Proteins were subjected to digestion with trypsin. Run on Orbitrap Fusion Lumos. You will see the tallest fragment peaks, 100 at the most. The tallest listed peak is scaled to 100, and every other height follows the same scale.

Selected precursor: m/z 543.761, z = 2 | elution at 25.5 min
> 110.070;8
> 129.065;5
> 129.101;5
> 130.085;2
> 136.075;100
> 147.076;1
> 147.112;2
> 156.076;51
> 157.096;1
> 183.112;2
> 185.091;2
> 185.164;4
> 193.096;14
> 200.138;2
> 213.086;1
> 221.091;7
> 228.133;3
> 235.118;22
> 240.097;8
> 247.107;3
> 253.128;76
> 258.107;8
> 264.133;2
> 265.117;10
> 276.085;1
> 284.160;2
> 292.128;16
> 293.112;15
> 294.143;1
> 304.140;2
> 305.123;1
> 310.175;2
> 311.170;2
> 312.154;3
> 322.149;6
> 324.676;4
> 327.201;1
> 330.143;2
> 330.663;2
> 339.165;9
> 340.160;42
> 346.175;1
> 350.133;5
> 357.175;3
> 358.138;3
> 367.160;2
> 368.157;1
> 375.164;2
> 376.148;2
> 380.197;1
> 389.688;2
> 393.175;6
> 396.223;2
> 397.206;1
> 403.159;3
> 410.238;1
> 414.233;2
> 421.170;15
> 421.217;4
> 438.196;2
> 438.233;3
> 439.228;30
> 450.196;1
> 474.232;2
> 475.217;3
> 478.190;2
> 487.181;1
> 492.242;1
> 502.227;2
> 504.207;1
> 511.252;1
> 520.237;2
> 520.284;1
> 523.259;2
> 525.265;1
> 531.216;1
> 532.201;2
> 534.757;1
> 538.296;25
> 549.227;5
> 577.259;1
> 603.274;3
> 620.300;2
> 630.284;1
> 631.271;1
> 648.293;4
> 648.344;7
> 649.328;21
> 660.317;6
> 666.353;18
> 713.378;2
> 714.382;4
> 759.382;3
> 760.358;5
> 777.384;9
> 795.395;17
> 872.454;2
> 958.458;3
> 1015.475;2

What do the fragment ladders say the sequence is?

With a charge of 2+, the precursor at m/z 543.761 amounts to 1085.507 Da as a neutral molecule.

y series, read from the C-terminus, starting from water plus a proton (19.018):
y1 156.076: +137.058 = H
y2 253.128: +97.052 = P
y3 340.160: +87.032 = S
y4 439.228: +99.068 = V
y5 538.296: +99.068 = V
y6 666.353: +128.057 = Q
y7 795.395: +129.042 = E
y8 958.458: +163.063 = Y
y9 1015.475: +57.017 = G
What remains between the final y ion and the whole peptide (MH+)? 71.04 = A

Reading from the N-terminal end, the b series starts at a proton (1.007):
b? 129.065: +128.058 = possibly Q, or A + G
b? 292.128: +163.063 = Y
b? 421.170: +129.042 = E
b? 549.227: +128.057 = Q
b? 648.293: +99.066 = V

The peptide matched here is AGYEQVVSPH; its mass is calculated as 1085.514 Da.

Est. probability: 0.99
Fragment assignments:
y1: 156.076
y2: 253.128
y3: 340.160
y4: 439.228
y5: 538.296
y6: 666.353
y7: 795.395
y8: 958.458
y9: 1015.475
b2: 129.065
b3: 292.128
b4: 421.170
b5: 549.227
b6: 648.293
y2-H2O: 235.118
y3-H2O: 322.149
y4-H2O: 421.217
y5-H2O: 520.284
y6-H2O: 648.344
y6-NH3: 649.328
y6-H2O 2+: 324.676
y7-H2O: 777.384
y7-NH3 2+: 389.688
b4-H2O: 403.159
b5-H2O: 531.216
b5-NH3: 532.201
b6-H2O: 630.284
b6-NH3: 631.271
a3: 264.133
a4: 393.175
a6: 620.300
precursor-H2O 2+: 534.757
internal SP-CO: 157.096
internal SP: 185.091
internal GY-CO: 193.096
internal QV-CO: 200.138
internal GY: 221.091
internal QV: 228.133
internal EQ-H2O: 240.097
internal EQ: 258.107
internal YE-CO: 265.117
internal VSP: 284.160
internal YE: 293.112
internal QVV: 327.201
internal EQV-H2O: 339.165
internal GYE: 350.133
internal EQV: 357.175
internal QVVS: 414.233
internal GYEQ: 478.190
internal YEQV: 520.237
imm H: 110.070
imm Y: 136.075